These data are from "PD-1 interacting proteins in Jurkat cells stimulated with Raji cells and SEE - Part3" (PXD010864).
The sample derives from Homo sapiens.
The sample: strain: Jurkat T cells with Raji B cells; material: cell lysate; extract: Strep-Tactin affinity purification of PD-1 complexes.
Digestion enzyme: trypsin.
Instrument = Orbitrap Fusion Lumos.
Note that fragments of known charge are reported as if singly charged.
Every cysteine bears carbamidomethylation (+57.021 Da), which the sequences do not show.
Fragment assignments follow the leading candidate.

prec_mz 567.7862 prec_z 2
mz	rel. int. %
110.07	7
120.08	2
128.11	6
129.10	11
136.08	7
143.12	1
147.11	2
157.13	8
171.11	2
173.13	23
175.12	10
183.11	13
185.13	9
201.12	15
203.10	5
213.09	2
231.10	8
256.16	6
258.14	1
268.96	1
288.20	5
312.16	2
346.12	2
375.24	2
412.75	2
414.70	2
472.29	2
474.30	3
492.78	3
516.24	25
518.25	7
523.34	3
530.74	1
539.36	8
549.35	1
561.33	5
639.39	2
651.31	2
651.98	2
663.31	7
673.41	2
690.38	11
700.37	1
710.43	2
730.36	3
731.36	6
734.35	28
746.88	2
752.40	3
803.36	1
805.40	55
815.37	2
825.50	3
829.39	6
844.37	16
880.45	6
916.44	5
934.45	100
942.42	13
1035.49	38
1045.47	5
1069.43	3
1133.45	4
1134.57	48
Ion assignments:
ion	m/z
y1 +R	175.12
y2 +L	288.20
y4 +SV	474.30
y5 +S	561.33
y6 +T[+27.9949]	690.38
y7 +D	805.40
y8 +E	934.45
y9 +T	1035.49
y9++	518.25
b2 +VT	201.12
y8-H2O	916.44
b2-H2O	183.11
b3-H2O	312.16
a2	173.13
precursor	1134.57
int. TE-CO	203.10
int. TE-H2O	213.09
int. TE	231.10
int. TED	346.12
Rank 1: VTEDT[+27.9949]SSVLR, strong
Modifications: formylation on T5; Chemical formula: C46H79N13O20; Theoretical neutral mass: 1133.5564 Da; Precursor mass error: +1.2 ppm; Explained intensity: 61%; Backbone bonds with an ion: 8 of 9; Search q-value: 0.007; Measured neutral mass: 1133.558 Da; Residues whose order the peaks leave open: S7-V8